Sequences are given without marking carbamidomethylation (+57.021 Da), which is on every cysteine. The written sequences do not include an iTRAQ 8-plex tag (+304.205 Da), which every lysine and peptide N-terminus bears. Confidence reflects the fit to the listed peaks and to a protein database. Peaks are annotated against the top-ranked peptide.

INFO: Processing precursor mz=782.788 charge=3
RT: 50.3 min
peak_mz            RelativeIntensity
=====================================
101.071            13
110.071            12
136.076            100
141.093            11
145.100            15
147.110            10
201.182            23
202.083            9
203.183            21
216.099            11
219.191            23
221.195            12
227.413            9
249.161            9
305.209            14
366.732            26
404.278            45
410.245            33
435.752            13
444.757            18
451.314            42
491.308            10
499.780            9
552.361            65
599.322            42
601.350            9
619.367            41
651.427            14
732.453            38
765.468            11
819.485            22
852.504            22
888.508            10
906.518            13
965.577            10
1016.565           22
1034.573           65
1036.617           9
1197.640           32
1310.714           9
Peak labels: 451.314 (y1 +K) | 552.361 (y2 +T) | 651.427 (y3 +V) | 765.468 (y4 +N) | 852.504 (y5 +S) | 965.577 (y6 +L) | 1036.617 (y7 +A) | 404.278 (b1 +V) | 491.308 (b2 +S) | 619.367 (b3 +Q) | 732.453 (b4 +L) | 819.485 (b5 +S) | 906.518 (b6 +S) | 1034.573 (b7 +Q) | 1197.640 (b8 +Y) | 1310.714 (b9 +L) | 601.350 (b3-H2O) | 888.508 (b6-H2O) | 1016.565 (b7-H2O) | 101.071 (imm Q) | 136.076 (imm Y) | 305.209 (cleaved tag)
Likeliest peptide: VSQLSSQYLALSNVTK
Probability: 0.99
Lower-ranked matches: none
Modified residues: only the fixed ones
Theoretical neutral mass: 2345.3416 Da
Intensity explained: 67%
Bond coverage: 15 of 15
Protein's organism: Capra hircus
Neutral mass: 2345.342 Da
Residues the ladder does not order: none

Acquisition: This one is from Capra hircus. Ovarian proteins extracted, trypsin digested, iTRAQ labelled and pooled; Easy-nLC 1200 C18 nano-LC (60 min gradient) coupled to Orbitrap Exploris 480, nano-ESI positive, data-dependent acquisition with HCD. Experimental condition: strain: Anhui white goat; material: ovary; itraq mix: prepubertal and pubertal ovaries. Peptides were generated by digestion with trypsin.